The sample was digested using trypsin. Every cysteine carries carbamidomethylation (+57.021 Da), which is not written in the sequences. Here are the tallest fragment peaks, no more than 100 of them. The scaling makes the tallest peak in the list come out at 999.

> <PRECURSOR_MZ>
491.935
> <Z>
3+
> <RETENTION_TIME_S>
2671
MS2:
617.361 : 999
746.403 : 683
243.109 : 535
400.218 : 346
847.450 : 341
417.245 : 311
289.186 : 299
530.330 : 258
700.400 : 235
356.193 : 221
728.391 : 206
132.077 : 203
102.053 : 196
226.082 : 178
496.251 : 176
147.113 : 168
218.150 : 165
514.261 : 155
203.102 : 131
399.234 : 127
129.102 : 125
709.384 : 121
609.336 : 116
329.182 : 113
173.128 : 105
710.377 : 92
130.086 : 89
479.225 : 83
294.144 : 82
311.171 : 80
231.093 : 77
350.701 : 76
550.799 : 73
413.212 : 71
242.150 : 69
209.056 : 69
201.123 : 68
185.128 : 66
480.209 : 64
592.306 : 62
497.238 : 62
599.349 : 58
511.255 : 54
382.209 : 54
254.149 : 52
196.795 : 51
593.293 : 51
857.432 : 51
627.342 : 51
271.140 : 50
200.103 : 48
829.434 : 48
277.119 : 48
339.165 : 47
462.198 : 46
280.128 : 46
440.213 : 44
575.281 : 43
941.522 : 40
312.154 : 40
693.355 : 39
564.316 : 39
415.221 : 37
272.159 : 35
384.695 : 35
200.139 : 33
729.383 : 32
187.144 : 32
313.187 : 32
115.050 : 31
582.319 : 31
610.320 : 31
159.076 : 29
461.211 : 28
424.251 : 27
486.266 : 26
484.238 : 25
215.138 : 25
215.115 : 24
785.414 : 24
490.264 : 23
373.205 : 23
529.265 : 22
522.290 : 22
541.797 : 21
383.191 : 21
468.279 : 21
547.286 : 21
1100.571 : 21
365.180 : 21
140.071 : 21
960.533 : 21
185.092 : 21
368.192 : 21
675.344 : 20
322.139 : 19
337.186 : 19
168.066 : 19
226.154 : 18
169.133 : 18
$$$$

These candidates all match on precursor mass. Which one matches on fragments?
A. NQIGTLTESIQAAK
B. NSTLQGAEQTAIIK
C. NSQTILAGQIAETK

NQIGTLTESIQAAK (A).

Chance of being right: 0.99
Peak assignments: 102.053: E immonium | 129.102: y1-H2O | 130.086: y1-NH3 | 147.113: y1 | 159.076: internal GT | 187.144: internal TL-CO | 200.103: internal QA | 200.139: y2-H2O | 201.123: y2-NH3 | 215.115: a2 | 215.138: internal TL | 218.150: y2 | 226.082: b2-NH3 | 242.150: internal QI | 243.109: b2 | 271.140: internal QAA | 272.159: y3-NH3 | 289.186: y3 | 311.171: internal SIQ-H2O | 313.187: internal IQA | 329.182: internal SIQ | 339.165: b3-NH3 | 356.193: b3 | 373.205: internal GTLT | 399.234: y4-H2O | 400.218: y4-NH3 | 413.212: b4 | 415.221: y8-H2O^2 | 417.245: y4 | 486.266: a5 | 496.251: b5-H2O | 497.238: b5-NH3 | 514.261: b5 | 522.290: y10-H2O^2 | 530.330: y5 | 550.799: y11-H2O^2 | 599.349: y6-H2O | 609.336: b6-H2O | 610.320: b6-NH3 | 617.361: y6 | 627.342: b6 | 700.400: a7 | 710.377: b7-H2O | 728.391: b7 | 729.383: y7-NH3 | 746.403: y7 | 829.434: y8-H2O | 847.450: y8 | 857.432: b8 | 960.533: y9